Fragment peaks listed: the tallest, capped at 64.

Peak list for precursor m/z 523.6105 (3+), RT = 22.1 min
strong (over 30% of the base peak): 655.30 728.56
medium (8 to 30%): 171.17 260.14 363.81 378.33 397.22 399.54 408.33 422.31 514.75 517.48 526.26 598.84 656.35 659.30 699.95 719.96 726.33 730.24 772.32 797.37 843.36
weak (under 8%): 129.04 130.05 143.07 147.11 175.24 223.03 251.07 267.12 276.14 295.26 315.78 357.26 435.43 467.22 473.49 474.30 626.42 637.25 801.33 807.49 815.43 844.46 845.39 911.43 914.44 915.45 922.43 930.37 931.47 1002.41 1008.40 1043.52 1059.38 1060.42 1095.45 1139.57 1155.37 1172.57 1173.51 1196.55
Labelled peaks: y1 +K = 147.11 | y2 +L = 260.14 | y3 +H = 397.22 | y4 +E = 526.26 | y5 +E = 655.30 | y6 +A = 726.33 | y6^2 = 363.81 | y7 +A = 797.37 | y7^2 = 399.54 | y8 +N = 911.43 | y9 +P = 1008.40 | y10 +S = 1095.45 | y11^2 +R = 626.42 | y12^2 +F = 699.95 | y13^2 +G = 728.56 | b2 +LG = 171.17 | b7 = 772.32 | b8 +A = 843.36 | b8^2 = 422.31 | b9 +A = 914.44 | b10 +E = 1043.52 | b11 +E = 1172.57 | y1-H2O = 129.04 | y5-H2O = 637.25 | a2 = 143.07 | precursor-H2O^3 = 517.48 | y5+i = 656.35 | b8+i = 844.46 | b9+i = 915.45 | b11+i = 1173.51
ID: LGFRSPNAAEEHLK
Estimated confidence: 0.99
Alternative assignments: none found
Molecular formula: C69H109N21O21 | Precursor mass error: -0.6 ppm | Backbone bonds with an ion: 13 of 13 | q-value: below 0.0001 | Precursor neutral mass: 1567.810 Da | Order not fixed by the main ion series: none

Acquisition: Digestion of the proteins employed trypsin. The measurements used Orbitrap Fusion as the mass spectrometer and HCD for fragmentation. Fragment masses are of low resolution, good to about 0.5 m/z.